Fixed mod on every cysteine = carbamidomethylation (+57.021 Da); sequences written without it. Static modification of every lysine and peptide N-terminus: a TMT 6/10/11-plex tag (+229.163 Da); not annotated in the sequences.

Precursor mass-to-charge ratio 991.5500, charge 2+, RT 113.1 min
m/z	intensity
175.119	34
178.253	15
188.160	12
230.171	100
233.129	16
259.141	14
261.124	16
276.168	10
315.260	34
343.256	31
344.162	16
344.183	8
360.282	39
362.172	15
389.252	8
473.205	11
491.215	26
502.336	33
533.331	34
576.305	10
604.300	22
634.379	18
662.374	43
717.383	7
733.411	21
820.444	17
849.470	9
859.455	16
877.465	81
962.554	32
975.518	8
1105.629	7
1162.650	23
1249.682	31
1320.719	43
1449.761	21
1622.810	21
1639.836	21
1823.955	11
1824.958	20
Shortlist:
#1 LW[Trp->Kynurenin]EASGIPYTELITR	good
Modifications: oxidation to kynurenine on W2
Molecular formula: C88[13C]4H145N20[15N]O27
Calculated monoisotopic mass: 1981.0723 Da
Share of listed intensity explained: 84%
Protein: D-alanine--D-alanine ligase (ddl, B8FWD5)
Precursor neutral mass: 1981.085 Da
Order taken from the database: I7-E11
Peak labels: 230.171 (cleaved tag) | 877.465 (b6) | 662.374 (b3) | 1320.719 (y12) | 533.331 (b2) | 175.119 (y1) | 315.260 (a1) | 502.336 (y4) | 1249.682 (y11) | 343.256 (b1) | 491.215 (internal PYTE) | 1162.650 (y10) | 604.300 (internal PYTEL) | 1622.810 (y14-NH3) | 1449.761 (y13) | 733.411 (b4) | 1639.836 (y14) | 634.379 (a3) | 820.444 (b5) | 261.124 (internal PY) | 233.129 (internal PY-CO) | 344.162 (internal PYT-H2O) | 859.455 (b6-H2O) | 362.172 (internal PYT) | 259.141 (y2-NH3) | 276.168 (y2) | 849.470 (a6) | 975.518 (y8-NH3) | 389.252 (y3) | 344.183 (internal TEL) | 1105.629 (y9) | 717.383 (internal PYTELI)

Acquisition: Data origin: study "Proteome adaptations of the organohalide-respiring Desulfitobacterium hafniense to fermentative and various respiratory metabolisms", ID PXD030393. Taxon: Desulfitobacterium hafniense DCB-2. The sample: strain: DCB-2; material: cells; extract: OFF-Gel peptide fraction; fraction: 02. Protease: trypsin. Spectra were recorded on Orbitrap Fusion Lumos using HCD fragmentation.